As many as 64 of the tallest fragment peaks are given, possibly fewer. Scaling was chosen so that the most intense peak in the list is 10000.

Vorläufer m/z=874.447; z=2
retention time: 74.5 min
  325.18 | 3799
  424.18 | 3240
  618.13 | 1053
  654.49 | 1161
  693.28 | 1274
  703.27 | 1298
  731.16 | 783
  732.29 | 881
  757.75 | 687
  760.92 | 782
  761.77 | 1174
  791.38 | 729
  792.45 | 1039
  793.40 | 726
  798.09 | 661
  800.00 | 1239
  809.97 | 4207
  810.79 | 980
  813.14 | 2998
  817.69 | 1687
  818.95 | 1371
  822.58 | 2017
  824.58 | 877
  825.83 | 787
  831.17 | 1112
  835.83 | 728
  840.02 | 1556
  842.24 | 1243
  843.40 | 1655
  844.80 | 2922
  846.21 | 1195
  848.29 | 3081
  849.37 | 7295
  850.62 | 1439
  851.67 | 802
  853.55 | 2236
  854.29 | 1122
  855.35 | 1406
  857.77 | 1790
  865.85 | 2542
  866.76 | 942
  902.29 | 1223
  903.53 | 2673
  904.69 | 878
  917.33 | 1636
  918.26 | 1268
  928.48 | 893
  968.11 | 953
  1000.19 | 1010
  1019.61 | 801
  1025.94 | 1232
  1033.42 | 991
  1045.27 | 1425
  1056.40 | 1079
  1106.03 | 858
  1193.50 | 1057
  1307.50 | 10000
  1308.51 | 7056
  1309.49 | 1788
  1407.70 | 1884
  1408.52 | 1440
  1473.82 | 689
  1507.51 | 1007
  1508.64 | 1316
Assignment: [Carbamidomethyl]-AVLSQFQADLDNLEK (0.85)
Molecular formula: C76H122N20O27
Monoisotopic mass: 1746.8788 Da
Intensity explained: 15%
Bond coverage: 7 of 14
Explained peaks: 424.18: y_7++, 618.13: y_5, 703.27: b_6, 731.16: y_6, 760.92: y_13++, 831.17: b_7, 846.21: y_7, 902.29: b_8, 917.33: y_8, 1045.27: y_9, 1407.70: y_12, 1408.52: y_12 iso1

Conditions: Protease: trypsin. Fragmentation used: CID. The fragment scans are low resolution (about ±0.5 m/z).